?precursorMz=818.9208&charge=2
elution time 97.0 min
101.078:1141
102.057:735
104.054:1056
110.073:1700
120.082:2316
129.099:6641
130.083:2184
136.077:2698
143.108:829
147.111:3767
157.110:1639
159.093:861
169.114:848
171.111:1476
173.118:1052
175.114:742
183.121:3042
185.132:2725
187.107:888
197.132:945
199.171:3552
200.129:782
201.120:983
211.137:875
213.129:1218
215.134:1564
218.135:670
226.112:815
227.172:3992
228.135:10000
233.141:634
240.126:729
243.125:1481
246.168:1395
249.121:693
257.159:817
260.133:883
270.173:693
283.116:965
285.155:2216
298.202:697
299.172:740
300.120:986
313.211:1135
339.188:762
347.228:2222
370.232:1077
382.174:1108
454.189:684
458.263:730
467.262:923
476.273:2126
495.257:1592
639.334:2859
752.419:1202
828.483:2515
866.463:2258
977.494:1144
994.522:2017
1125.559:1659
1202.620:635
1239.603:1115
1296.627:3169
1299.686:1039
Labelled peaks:
147.111	y_1 +K
347.228	y_3 +TV
476.273	y_4 +E
639.334	y_5 +Y
752.419	y_6 +L
866.463	y_7 +N
994.522	y_8 +Q
1125.559	y_9 +M
1239.603	y_10 +N
1296.627	y_11 +G
228.135	b_3 +AGV
458.263	y_4-H2O
977.494	y_8-NH3
495.257	b_6-NH3
285.155	internal LGN
104.054	Imm-M
136.077	Imm-Y
Leading candidate: AGVLGNMQNLYETVK (high)
Mods: none; Mass error: -1.2 ppm; Matched intensity: 39%; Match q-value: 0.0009; Precursor neutral mass: 1635.827 Da; Order taken from the database: A1-V3, T13-V14

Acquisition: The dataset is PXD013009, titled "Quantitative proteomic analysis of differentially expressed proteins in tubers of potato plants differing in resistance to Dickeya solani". The sample is from Solanum tuberosum. Lyophilized tuber tissue solubilized in ammonium bicarbonate/SDS, acetone precipitated, Lys-C and trypsin digested; nanoACQUITY BEH C18 nano-LC (5-35% acetonitrile, 180 min) coupled to Q Exactive, data-dependent MS/MS. Sample details: material: tuber tissue. The protein sample was treated with trypsin for digestion. Acquisition was done on Q Exactive.